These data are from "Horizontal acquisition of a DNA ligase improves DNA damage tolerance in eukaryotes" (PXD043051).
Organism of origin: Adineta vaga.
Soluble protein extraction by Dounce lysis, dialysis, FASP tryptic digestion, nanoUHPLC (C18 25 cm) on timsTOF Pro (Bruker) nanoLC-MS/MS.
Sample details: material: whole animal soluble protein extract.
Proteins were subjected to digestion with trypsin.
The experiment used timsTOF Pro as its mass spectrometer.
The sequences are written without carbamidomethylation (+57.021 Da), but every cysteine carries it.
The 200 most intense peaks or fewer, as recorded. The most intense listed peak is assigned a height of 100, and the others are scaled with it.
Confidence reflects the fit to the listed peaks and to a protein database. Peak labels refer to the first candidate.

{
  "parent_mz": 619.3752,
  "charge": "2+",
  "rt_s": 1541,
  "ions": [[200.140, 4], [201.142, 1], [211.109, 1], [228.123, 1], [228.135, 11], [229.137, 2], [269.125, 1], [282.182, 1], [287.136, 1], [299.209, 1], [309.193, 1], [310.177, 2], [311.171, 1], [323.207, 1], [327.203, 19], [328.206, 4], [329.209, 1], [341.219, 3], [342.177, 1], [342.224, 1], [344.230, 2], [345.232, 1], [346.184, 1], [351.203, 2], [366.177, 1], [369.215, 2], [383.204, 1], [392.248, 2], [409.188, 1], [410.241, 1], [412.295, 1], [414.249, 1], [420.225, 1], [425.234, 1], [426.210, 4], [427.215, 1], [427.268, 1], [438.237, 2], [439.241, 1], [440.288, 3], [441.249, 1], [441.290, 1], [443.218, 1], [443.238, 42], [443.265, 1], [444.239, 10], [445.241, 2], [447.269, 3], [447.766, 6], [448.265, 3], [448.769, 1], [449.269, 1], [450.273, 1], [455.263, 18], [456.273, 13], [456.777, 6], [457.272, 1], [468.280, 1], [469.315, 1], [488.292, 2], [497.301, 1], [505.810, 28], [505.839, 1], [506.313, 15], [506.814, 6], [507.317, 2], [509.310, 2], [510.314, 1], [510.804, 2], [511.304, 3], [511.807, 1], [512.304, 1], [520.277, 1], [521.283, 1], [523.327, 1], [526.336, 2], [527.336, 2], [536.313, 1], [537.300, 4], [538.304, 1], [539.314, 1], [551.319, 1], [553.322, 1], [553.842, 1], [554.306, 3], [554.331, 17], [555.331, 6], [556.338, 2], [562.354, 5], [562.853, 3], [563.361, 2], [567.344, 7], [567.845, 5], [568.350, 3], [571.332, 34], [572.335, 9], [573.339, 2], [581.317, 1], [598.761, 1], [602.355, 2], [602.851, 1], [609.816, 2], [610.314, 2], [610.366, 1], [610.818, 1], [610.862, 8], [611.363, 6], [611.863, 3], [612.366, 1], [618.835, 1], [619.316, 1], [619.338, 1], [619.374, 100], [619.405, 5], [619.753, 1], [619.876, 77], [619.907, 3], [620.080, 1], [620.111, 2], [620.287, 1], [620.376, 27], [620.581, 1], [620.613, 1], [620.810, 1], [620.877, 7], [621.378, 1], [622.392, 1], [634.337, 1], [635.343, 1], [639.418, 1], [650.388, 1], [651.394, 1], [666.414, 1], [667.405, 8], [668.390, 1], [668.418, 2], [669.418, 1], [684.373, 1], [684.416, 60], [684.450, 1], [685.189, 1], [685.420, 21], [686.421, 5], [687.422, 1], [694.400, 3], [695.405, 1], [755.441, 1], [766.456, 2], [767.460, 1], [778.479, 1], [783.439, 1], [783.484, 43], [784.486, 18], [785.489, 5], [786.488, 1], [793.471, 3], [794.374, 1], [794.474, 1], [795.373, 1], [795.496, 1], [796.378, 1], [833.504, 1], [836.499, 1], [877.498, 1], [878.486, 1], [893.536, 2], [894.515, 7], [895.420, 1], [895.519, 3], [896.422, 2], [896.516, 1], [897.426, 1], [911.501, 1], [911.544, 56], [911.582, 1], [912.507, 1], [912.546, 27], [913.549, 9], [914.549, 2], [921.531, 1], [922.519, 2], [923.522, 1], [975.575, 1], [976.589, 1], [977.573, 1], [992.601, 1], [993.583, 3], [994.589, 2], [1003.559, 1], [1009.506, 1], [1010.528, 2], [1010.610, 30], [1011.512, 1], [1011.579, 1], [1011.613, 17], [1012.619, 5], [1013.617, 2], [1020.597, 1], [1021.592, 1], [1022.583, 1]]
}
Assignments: 346.184 -> y3 +GNR, 443.238 -> y4 +P, 571.332 -> y5 +K, 684.416 -> y6 +I, 783.484 -> y7 +V, 392.248 -> y7^2, 911.544 -> y8 +Q, 456.273 -> y8^2, 1010.610 -> y9 +V, 505.810 -> y9^2, 562.354 -> y10^2 +I, 228.135 -> b2 +NI, 327.203 -> b3 +V, 455.263 -> b4 +Q, 554.331 -> b5 +V, 426.210 -> y4-17, 554.306 -> y5-17, 766.456 -> y7-17, 894.515 -> y8-17, 447.766 -> y8-17^2, 993.583 -> y9-17, 497.301 -> y9-17^2, 553.842 -> y10-17^2, 211.109 -> b2-17, 309.193 -> b3-18, 310.177 -> b3-17, 438.237 -> b4-17, 537.300 -> b5-17, 650.388 -> b6-17, 778.479 -> b7-17, 200.140 -> a2, 299.209 -> a3, 427.268 -> a4, 526.336 -> a5, 610.366 -> prec-18^2, 610.862 -> prec-17^2, 619.374 -> prec^2, 269.125 -> internal PGN, 341.219 -> internal IVQ, 440.288 -> internal IVQV, 469.315 -> internal QVIK, 201.142 -> a2 13C, 229.137 -> b2 13C, 328.206 -> b3 13C, 329.209 -> b3 13C2, 342.224 -> internal IVQ 13C, 427.215 -> y4-17 13C, 439.241 -> b4-17 13C, 441.290 -> internal IVQV 13C, 444.239 -> y4 13C, 445.241 -> y4 13C2, 448.265 -> y8-17^2 13C, 448.769 -> y8-17^2 13C2, 449.269 -> y8-17^2 13C3, 456.777 -> y8^2 13C, 506.313 -> y9^2 13C, 506.814 -> y9^2 13C2, 507.317 -> y9^2 13C3, 527.336 -> a5 13C, 538.304 -> b5-17 13C, 555.331 -> b5 13C, 556.338 -> b5 13C2, 562.853 -> y10^2 13C, 572.335 -> y5 13C, 573.339 -> y5 13C2, 611.363 -> prec-17^2 13C, 611.863 -> prec-17^2 13C2, 612.366 -> prec-17^2 13C3, 619.876 -> prec^2 13C, 651.394 -> b6-17 13C, 685.420 -> y6 13C, 686.421 -> y6 13C2, 687.422 -> y6 13C3, 767.460 -> y7-17 13C, 784.486 -> y7 13C, 785.489 -> y7 13C2, 786.488 -> y7 13C3, 895.519 -> y8-17 13C, 896.516 -> y8-17 13C2, 912.546 -> y8 13C, 913.549 -> y8 13C2, 914.549 -> y8 13C3, 994.589 -> y9-17 13C, 1011.613 -> y9 13C, 1012.619 -> y9 13C2, 1013.617 -> y9 13C3
Leading candidate: NIVQVIKPGNR - 99%
PTMs: none
Chemical formula: C54H96N18O15
Intensity explained: 83%
Backbone bonds with an ion: 8 of 10
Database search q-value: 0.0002
Neutral mass: 1236.736 Da
Specificity: one end was not made by the enzyme
Stretches of unproven order: G9-R11